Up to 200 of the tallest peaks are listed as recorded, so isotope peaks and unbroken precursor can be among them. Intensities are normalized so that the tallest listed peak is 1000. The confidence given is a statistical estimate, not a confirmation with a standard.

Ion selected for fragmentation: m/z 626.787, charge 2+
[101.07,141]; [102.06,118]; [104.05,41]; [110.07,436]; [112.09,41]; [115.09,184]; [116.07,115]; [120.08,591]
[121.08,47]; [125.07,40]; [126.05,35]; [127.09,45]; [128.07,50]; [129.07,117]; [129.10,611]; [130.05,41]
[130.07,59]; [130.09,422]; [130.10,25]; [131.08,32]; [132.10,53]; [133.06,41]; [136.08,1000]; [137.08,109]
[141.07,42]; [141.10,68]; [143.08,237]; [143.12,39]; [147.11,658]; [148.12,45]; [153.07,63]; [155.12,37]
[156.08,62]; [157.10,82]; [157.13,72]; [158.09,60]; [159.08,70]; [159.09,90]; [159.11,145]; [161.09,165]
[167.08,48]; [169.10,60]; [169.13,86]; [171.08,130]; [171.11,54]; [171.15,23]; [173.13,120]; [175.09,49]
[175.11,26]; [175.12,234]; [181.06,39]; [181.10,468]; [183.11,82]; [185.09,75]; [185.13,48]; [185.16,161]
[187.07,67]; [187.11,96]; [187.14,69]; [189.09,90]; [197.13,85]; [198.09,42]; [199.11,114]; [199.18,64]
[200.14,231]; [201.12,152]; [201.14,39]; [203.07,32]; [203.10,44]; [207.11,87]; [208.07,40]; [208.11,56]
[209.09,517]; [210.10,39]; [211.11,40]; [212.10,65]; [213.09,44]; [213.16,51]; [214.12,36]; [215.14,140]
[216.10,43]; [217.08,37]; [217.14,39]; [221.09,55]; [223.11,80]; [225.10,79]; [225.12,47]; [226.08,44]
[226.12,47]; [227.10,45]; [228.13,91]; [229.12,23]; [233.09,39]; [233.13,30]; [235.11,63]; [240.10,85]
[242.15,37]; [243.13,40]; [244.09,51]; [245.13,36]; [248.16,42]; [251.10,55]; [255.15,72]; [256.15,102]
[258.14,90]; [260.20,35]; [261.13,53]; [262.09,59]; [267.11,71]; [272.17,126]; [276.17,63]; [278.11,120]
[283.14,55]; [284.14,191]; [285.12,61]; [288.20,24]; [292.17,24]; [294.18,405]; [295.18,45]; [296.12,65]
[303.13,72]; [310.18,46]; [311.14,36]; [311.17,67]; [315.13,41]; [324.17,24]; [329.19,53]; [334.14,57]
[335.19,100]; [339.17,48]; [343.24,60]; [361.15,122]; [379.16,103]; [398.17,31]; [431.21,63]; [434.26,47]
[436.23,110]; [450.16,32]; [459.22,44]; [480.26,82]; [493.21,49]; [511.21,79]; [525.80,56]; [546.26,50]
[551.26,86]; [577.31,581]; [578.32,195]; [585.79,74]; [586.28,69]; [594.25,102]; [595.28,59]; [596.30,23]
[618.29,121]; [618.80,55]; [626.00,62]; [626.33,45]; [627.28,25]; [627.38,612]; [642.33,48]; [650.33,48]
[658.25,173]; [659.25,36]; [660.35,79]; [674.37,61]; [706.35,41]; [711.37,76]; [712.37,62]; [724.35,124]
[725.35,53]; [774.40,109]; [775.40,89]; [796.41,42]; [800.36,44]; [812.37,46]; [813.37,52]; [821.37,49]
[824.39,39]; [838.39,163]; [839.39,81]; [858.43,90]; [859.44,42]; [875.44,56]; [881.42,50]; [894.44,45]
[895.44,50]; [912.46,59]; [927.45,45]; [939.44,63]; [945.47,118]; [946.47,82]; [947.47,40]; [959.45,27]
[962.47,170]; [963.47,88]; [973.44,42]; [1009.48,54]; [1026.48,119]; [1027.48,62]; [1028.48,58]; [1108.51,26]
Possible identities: {"EPSTNM[Oxidation]PWFK": "confident"}
Modified residues: oxidation on M6; Intensity explained: 34%; Backbone bonds with an ion: 8 of 9; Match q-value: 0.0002; Specificity: one end was not made by the enzyme; Residues whose order the peaks leave open: E1-P2
Peak annotations: 147.11 [y1], 129.10 [y1-H2O], 120.08 [imm(F)], 577.31 [y4], 209.09 [b2-H2O], 130.09 [y1-NH3], 294.18 [y2], 578.32 [y4 isotope], 658.25 [b6-H2O], 962.47 [y8-CH4SO], 838.39 [y6], 724.35 [y5], 1026.48 [y8], 102.06 [a1], 199.11 [a2], 774.40 [y6-CH4SO], 159.09 [imm(W)], 775.40 [y6-CH4SO isotope], 963.47 [y8-CH4SO isotope], 480.26 [y3], 839.39 [y6 isotope], 660.35 [y5-CH4SO], 511.21 [b5-H2O], 303.13 [int STN], 296.12 [b3-H2O], 431.21 [int PWF], 939.44 [y7], 276.17 [y2-H2O], 1027.48 [y8 isotope], 285.12 [int STN-H2O], 1028.48 [y8 2nd isotope], 875.44 [y7-CH4SO], 725.35 [y5 isotope], 821.37 [y6-NH3], 121.08 [imm(F) isotope], 227.10 [b2], 148.12 [y1 isotope], 295.18 [y2 isotope], 104.05 [imm(M)], 210.10 [b2-H2O isotope], 659.25 [b6-H2O isotope]

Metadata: Sample organism: Drosophila melanogaster. The protein sample was treated with trypsin for digestion. Acquisition: HCD on Q Exactive.